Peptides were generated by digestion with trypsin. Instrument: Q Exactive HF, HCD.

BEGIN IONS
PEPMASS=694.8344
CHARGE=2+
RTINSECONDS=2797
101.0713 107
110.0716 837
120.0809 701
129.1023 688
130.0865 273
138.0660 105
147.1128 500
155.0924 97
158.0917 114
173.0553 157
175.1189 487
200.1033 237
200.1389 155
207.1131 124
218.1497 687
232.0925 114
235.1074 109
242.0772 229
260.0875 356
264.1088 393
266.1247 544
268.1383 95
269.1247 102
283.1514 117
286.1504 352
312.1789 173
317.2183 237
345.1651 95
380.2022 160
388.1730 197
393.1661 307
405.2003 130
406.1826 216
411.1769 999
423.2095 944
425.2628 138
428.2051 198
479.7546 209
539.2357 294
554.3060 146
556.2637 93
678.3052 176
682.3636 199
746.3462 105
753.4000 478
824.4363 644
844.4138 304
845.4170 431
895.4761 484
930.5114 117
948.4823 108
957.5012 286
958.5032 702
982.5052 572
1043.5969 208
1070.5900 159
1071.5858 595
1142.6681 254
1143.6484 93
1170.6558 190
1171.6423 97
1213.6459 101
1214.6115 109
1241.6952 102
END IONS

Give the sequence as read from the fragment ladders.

The precursor ion at m/z 694.8344 carries charge 2+, so its neutral mass is 1387.654 Da.

y ladder as read from the C-terminus, with water plus a proton (19.018) as the base:
y1 175.1189: +156.1011 = R
y2 312.1789: +137.0600 = H
y3 425.2628: +113.0839 = L/I
y4 554.3060: +129.0432 = E
y5 682.3636: +128.0576 = Q
y6 753.4000: +71.0364 = A
y7 824.4363: +71.0363 = A
y8 895.4761: +71.0398 = A
y9 982.5052: +87.0291 = S
What remains between the final y ion and the whole peptide (MH+)? 406.16 = a gap that this step does not resolve

Stepping through the b ions from the N-terminus, beginning from a proton (1.007):
b2 173.0553: +172.0480 = possibly D + G
b3 260.0875: +87.0322 = S

Joining the ladders at b 260.0875 and y 982.5052: 147.08 = F

Result: {172.0480}SFSAAAQELHR, incomplete where a mass is shown. Any L could be I.

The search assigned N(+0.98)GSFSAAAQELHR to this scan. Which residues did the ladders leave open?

- N(+0.98)G: calculated 172.048, observed 172.0480
Total: 1387.648 Da calculated, 1387.654 Da from the precursor.

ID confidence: very likely
Fragment matches: 110.0716 -> H immonium, 120.0809 -> F immonium, 824.4363 -> y7, 982.5052 -> y9, 175.1189 -> y1, 895.4761 -> y8, 753.4000 -> y6, 260.0875 -> b3, 242.0772 -> b3-H2O, 682.3636 -> y5, 312.1789 -> y2, 173.0553 -> b2, 554.3060 -> y4, 425.2628 -> y3, 158.0917 -> y1-NH3, 232.0925 -> a3, 101.0713 -> Q immonium